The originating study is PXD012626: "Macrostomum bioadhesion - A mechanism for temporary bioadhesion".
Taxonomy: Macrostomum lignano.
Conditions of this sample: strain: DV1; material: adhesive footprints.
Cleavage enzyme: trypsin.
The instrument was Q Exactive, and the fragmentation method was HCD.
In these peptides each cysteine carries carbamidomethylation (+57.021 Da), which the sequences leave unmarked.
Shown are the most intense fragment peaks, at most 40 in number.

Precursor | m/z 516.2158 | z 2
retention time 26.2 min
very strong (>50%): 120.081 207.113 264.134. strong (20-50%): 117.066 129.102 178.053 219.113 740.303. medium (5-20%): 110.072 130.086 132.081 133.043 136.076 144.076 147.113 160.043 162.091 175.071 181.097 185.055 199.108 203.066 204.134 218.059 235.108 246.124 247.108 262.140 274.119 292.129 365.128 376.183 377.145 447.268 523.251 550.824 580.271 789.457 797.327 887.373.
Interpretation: unassigned
Observed mass: 1030.417 Da